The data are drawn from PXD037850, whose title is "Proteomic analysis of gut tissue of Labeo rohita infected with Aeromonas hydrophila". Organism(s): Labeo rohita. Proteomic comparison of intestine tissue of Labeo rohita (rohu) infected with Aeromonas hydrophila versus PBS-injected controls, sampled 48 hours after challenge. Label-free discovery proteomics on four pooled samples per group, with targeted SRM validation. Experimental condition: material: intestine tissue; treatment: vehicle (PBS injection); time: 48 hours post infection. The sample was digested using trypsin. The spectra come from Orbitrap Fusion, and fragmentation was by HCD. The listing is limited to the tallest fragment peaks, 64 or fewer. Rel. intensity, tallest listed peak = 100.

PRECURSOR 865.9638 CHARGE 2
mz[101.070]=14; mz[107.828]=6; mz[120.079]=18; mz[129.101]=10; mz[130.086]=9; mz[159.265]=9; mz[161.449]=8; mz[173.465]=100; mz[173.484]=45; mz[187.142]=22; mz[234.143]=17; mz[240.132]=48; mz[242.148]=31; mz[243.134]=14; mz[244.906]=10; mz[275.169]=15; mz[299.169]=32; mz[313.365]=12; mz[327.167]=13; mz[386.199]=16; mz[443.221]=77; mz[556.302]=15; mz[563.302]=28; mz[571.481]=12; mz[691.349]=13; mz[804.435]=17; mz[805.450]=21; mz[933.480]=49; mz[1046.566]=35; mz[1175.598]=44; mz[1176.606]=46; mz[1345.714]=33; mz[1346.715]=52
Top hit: [+43.0058]-TLQGLEIELQSELSK 90%
Monoisotopic mass: 1729.9098 Da; Error: +1.9 ppm; Matched intensity: 67%
Assignments:
| m/z | ion |
|---|---|
| 234.143 | y2 |
| 563.302 | y5 |
| 691.349 | y6 |
| 804.435 | y7 |
| 933.480 | y8 |
| 1046.566 | y9 |
| 1175.598 | y10 |
| 1345.714 | y12 |
| 386.199 | b3 |
| 443.221 | b4 |
| 556.302 | b5 |
| 129.101 | y1-18 |
| 130.086 | y1-17 |
| 240.132 | b2-18 |
| 242.148 | int(LQ) |
| 243.134 | int(LE) |
| 299.169 | int(LQG) |
| 101.070 | Imm-Q |
| 1176.606 | y10 iso1 |
| 1346.715 | y12 iso1 |